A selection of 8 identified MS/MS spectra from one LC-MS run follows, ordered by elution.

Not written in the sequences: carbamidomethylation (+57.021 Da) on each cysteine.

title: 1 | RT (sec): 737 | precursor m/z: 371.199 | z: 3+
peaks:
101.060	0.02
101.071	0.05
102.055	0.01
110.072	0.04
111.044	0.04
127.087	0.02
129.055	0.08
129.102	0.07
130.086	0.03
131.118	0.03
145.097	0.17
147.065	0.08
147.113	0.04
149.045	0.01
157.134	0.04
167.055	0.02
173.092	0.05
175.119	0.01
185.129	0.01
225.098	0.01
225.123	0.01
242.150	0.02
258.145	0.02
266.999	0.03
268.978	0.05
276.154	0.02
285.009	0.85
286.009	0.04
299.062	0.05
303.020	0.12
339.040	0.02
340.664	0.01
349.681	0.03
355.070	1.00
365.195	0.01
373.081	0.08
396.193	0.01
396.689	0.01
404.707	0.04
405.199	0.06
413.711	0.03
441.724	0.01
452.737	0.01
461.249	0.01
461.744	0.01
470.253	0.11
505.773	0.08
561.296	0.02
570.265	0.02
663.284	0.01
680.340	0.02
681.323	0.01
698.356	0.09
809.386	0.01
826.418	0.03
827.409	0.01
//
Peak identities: 101.071 [immonium Q], 102.055 [immonium E], 110.072 [immonium H], 129.102 [y1-H2O], 130.086 [y1-NH3], 145.097 [a2], 147.113 [y1], 173.092 [b2], 258.145 [y2-H2O], 276.154 [y2], 349.681 [y5++], 365.195 [precursor-H2O+++], 404.707 [y6-H2O++], 405.199 [y3], 413.711 [y6++], 461.249 [y7-H2O++], 461.744 [y7-NH3++], 470.253 [y7++], 505.773 [y8++], 561.296 [y4], 680.340 [y5-H2O], 681.323 [y5-NH3], 698.356 [y5], 809.386 [y6-NH3], 826.418 [y6]
Candidate: TALQHREEK
Confidence: very high
Chemical formula: C46H78N16O16 | Calculated monoisotopic mass: 1110.5782 Da | Organism: Mus musculus

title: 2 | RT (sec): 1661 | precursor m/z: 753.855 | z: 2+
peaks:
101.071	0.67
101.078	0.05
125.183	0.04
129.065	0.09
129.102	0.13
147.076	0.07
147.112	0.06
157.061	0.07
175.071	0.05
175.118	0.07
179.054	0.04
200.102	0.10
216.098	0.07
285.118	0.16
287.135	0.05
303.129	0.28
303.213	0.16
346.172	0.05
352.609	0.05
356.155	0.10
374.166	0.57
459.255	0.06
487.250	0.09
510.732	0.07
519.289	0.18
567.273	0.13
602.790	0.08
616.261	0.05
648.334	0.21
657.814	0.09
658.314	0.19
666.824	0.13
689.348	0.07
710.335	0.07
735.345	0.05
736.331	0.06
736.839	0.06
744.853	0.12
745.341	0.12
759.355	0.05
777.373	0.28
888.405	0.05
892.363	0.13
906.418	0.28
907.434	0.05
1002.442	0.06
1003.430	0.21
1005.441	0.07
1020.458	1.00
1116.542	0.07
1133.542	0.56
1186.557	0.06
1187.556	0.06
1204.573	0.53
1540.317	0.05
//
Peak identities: 101.071 [immonium Q], 129.102 [y1-H2O], 147.076 [a2], 147.112 [y1], 157.061 [b2-H2O], 175.071 [b2], 200.102 [internal-QA], 216.098 [internal-SQ], 285.118 [b3-H2O], 287.135 [internal-SQA], 303.129 [b3], 303.213 [y2], 346.172 [a4], 356.155 [b4-H2O], 374.166 [b4], 459.255 [a5], 487.250 [b5], 510.732 [y8++], 519.289 [y4], 567.273 [y9++], 602.790 [y10++], 648.334 [y5], 657.814 [y11-H2O++], 658.314 [y11-NH3++], 666.824 [y11++], 710.335 [y12++], 744.853 [precursor-H2O++], 745.341 [precursor-NH3++], 759.355 [y6-H2O], 777.373 [y6], 888.405 [y7-H2O], 906.418 [y7], 1002.442 [y8-H2O], 1003.430 [y8-NH3], 1020.458 [y8], 1133.542 [y9], 1186.557 [y10-H2O], 1187.556 [y10-NH3], 1204.573 [y10]
Candidate: SSQALNEEESERK
Confidence: very high
Chemical formula: C59H99N19O27 | Calculated monoisotopic mass: 1505.6958 Da | Organism: Mus musculus

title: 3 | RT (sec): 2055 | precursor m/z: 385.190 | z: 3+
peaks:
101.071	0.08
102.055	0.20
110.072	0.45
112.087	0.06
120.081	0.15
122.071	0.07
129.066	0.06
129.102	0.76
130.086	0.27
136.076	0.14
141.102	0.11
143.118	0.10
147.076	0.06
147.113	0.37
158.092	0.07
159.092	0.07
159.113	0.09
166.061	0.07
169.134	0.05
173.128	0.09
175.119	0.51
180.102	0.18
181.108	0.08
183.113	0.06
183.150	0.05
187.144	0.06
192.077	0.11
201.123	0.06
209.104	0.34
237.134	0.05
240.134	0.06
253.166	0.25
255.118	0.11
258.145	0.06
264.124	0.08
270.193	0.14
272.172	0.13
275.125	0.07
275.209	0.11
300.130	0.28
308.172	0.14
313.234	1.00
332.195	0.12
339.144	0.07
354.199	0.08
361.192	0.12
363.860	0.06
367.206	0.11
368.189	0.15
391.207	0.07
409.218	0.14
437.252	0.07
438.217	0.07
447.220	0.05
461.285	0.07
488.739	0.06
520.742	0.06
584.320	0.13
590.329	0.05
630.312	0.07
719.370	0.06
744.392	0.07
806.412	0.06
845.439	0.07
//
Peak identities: 102.055 [immonium E], 129.102 [y1-H2O], 130.086 [y1-NH3], 147.113 [y1], 159.092 [immonium W], 275.209 [y2], 363.860 [precursor-CH4SO+++], 438.217 [y7-H2O++], 447.220 [y7++], 461.285 [y3], 488.739 [y8-CH4SO++], 520.742 [y8++], 590.329 [y4], 719.370 [y5], 806.412 [y6]
Candidate: LM(+15.99)SSEEWKK
Confidence: high
Chemical formula: C50H80N12O17S | Calculated monoisotopic mass: 1152.5485 Da | Organism: Mus musculus

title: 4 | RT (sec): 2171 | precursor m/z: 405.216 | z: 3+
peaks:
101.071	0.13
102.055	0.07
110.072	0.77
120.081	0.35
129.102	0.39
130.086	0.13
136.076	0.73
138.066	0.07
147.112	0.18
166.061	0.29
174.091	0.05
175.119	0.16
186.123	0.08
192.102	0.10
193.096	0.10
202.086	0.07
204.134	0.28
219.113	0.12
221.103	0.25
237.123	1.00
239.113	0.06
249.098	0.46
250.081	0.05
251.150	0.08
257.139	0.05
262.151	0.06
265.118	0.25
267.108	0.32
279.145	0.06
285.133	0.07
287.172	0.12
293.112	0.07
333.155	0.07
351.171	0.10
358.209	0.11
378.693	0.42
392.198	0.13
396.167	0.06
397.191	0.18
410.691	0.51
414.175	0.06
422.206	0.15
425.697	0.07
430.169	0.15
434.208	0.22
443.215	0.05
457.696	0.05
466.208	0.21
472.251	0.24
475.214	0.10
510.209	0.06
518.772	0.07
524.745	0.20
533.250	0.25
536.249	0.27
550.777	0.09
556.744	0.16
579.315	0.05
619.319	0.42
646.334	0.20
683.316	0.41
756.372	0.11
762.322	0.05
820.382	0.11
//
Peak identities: 110.072 [immonium H], 175.119 [y1], 472.251 [y4-CH4SO], 536.249 [y4], 550.777 [y9++]
Candidate: IDKAHLM(+15.99)VDR
Confidence: high
Chemical formula: C51H88N16O16S | Calculated monoisotopic mass: 1212.6285 Da | Organism: Mus musculus

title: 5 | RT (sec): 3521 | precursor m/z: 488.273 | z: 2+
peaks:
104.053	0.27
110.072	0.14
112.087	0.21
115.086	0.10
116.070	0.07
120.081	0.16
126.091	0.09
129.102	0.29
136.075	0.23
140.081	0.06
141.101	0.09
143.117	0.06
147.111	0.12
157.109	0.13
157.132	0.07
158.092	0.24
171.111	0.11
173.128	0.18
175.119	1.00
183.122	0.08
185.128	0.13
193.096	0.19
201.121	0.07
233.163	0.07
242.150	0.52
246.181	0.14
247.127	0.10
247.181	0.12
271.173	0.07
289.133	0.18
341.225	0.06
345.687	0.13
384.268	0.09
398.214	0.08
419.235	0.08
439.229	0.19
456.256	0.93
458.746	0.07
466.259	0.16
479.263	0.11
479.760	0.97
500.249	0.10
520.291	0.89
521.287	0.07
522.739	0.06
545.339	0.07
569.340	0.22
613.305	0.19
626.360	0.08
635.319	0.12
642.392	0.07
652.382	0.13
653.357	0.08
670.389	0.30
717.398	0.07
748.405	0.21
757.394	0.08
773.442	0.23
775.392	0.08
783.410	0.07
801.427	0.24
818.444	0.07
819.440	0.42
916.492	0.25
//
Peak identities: 104.053 [immonium M], 112.087 [immonium R-NH3], 157.109 [y1-H2O], 157.132 [internal-AL-CO], 158.092 [y1-NH3], 175.119 [y1], 185.128 [internal-AL], 289.133 [y2-NH3], 439.229 [b4-NH3], 456.256 [b4], 479.263 [precursor-H2O++], 479.760 [precursor-NH3++], 520.291 [y4], 569.340 [b5], 635.319 [y5], 642.392 [a6], 652.382 [b6-H2O], 653.357 [b6-NH3], 670.389 [b6], 748.405 [y6], 783.410 [b7-H2O], 801.427 [b7], 819.440 [y7]
Candidate: RALDLTMR
Confidence: very high
Chemical formula: C40H74N14O12S | Calculated monoisotopic mass: 974.5331 Da | Organism: Mus musculus

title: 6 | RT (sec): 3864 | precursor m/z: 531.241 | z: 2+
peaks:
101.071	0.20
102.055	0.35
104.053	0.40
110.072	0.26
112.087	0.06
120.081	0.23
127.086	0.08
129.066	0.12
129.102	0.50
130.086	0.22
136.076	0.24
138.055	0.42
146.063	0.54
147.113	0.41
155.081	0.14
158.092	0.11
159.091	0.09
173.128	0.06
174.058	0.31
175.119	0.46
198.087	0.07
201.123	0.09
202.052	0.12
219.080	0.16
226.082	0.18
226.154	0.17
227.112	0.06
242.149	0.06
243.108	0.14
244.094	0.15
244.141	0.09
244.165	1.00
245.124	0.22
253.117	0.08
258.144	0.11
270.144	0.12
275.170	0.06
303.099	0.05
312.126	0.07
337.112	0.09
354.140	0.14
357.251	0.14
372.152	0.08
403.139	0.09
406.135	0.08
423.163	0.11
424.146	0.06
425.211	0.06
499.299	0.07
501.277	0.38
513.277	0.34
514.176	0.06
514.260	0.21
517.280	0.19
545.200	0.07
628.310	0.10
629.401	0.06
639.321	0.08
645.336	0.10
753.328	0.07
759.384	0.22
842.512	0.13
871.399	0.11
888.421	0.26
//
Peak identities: 101.071 [immonium Q], 102.055 [immonium E], 104.053 [immonium M], 129.102 [y1-H2O], 130.086 [y1-NH3], 146.063 [a1], 147.113 [y1], 174.058 [b1], 226.154 [y2-H2O], 244.165 [y2], 303.099 [b2], 354.140 [internal-ENQ-H2O], 357.251 [y3], 372.152 [internal-ENQ], 403.139 [internal-NQC], 517.280 [y4], 545.200 [b4], 628.310 [y5-NH3], 645.336 [y5], 759.384 [y6], 871.399 [y7-NH3], 888.421 [y7]
Candidate: (+42.01)-MENQCLPK
Confidence: very high
Chemical formula: C43H72N12O15S2 | Calculated monoisotopic mass: 1060.4682 Da

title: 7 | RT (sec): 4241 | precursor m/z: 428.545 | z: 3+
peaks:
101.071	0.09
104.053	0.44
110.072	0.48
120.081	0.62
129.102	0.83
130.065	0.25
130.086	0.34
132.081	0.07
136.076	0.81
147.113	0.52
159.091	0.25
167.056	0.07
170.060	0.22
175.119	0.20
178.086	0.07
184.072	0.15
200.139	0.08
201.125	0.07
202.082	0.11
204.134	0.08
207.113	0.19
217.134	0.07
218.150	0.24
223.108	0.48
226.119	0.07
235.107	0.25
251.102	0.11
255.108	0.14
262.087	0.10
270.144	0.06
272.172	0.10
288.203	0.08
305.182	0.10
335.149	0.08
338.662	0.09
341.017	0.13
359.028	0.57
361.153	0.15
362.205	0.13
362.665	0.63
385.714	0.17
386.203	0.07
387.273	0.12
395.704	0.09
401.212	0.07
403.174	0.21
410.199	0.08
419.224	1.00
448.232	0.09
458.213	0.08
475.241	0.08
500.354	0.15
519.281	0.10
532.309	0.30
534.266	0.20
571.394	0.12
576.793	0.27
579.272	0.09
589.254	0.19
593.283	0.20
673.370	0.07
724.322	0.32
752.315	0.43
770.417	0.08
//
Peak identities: 104.053 [immonium M], 129.102 [y1-H2O], 130.086 [y1-NH3], 136.076 [immonium Y], 147.113 [y1], 159.091 [immonium W], 184.072 [internal-GGS-H2O], 200.139 [y2-H2O], 201.125 [y2-NH3], 202.082 [internal-GGS], 218.150 [y2], 305.182 [y3], 362.205 [y4], 401.212 [y5-H2O], 403.174 [b3], 419.224 [y5], 458.213 [internal-DRW], 519.281 [y9++], 532.309 [y6], 576.793 [y10++], 589.254 [b4], 724.322 [a5], 752.315 [b5]
Candidate: MDRWYLGGSAK
Confidence: very high
Chemical formula: C57H86N16O16S | Calculated monoisotopic mass: 1282.6128 Da

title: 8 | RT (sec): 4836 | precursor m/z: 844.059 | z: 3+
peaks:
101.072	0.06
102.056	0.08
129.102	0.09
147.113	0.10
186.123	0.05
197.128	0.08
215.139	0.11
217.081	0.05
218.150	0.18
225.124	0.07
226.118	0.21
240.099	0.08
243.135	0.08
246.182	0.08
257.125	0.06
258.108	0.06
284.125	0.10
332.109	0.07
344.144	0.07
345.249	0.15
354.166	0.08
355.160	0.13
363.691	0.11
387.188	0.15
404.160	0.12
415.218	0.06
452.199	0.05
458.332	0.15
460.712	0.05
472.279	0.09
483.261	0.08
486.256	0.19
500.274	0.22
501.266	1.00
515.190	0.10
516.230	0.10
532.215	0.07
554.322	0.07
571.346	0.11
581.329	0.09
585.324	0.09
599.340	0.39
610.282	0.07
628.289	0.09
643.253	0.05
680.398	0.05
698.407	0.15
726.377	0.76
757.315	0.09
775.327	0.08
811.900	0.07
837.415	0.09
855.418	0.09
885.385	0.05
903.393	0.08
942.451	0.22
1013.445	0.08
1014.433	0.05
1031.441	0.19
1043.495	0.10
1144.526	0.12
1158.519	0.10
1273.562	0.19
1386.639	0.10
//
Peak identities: 101.072 [immonium Q], 102.056 [a1], 129.102 [y1-H2O], 147.113 [y1], 215.139 [a2], 217.081 [internal-DT], 218.150 [y2], 225.124 [b2-H2O], 226.118 [internal-PQ], 240.099 [internal-EQ-H2O], 243.135 [b2], 257.125 [internal-QQ], 258.108 [internal-EQ], 284.125 [internal-PGE], 332.109 [internal-DDT], 344.144 [internal-LDD], 354.166 [b3-H2O], 355.160 [internal-EPQ], 363.691 [y7++], 387.188 [y4-NH3], 404.160 [internal-QQM(+15.99)], 483.261 [y5-H2O], 501.266 [y5], 532.215 [internal-QQM(+15.99)Q], 610.282 [b5-H2O], 628.289 [b5], 726.377 [y7], 757.315 [b6-H2O], 775.327 [b6], 837.415 [y8-H2O], 855.418 [y8], 885.385 [b7-H2O], 903.393 [b7], 942.451 [y9], 1013.445 [b8-H2O], 1031.441 [b8], 1043.495 [y10], 1144.526 [b9], 1158.519 [y11], 1273.562 [y12], 1386.639 [y13]
Candidate: ELEQQM(+15.99)QQILDDTSEPQPGEAK
Confidence: very high
Chemical formula: C104H168N28O43S | Calculated monoisotopic mass: 2529.1541 Da | Organism: Mus musculus

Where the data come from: The analysed material came from Mus musculus. Sample conditions: genotype: wild type; material: kidney; extract: integral membrane fraction (carbonate-extracted); time: adult. The digesting enzyme was trypsin.